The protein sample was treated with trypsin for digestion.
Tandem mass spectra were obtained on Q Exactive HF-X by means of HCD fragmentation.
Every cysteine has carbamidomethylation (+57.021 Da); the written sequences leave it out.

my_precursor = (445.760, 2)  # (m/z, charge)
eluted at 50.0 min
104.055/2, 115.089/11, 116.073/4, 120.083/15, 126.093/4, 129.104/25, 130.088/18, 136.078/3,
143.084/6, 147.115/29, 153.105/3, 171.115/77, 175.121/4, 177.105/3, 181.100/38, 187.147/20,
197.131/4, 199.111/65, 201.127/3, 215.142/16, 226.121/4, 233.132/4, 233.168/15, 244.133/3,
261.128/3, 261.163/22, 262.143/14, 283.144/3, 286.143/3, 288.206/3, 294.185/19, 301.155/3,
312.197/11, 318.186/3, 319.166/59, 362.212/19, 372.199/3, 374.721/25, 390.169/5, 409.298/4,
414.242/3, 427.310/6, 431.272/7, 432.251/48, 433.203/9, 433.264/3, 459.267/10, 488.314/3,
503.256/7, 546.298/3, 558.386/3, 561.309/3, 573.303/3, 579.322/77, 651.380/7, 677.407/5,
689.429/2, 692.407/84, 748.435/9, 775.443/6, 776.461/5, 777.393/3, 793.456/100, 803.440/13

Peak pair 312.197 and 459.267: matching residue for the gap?
The residue mass of phenylalanine (F) is 147.068, which matches the gap of 147.070.

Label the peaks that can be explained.
ion	m/z
Imm-F	120.083
y1-H2O	129.104
y1-NH3	130.088
y1	147.115
a2	171.115
b2-H2O	181.100
internal TI-CO	187.147
internal TI-H2O	197.131
b2	199.111
internal TI	215.142
internal IF-CO	233.168
y2-H2O	244.133
internal IF	261.163
y2	262.143
internal IGD	286.143
b3-H2O	294.185
y3-H2O	301.155
b3	312.197
internal FIG	318.186
y3	319.166
internal TIF	362.212
y4-H2O	414.242
a4	431.272
y4	432.251
b4	459.267
y5-H2O	561.309
y5	579.322
y6	692.407
y7-H2O	775.443
y7	793.456

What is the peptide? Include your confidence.
PTIFIGDK, firm, 99%

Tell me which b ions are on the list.
b2, b3 and b4.

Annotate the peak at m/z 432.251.
That peak, m/z 432.251, is y4: the last 4 residues (IGDK), charge 1+.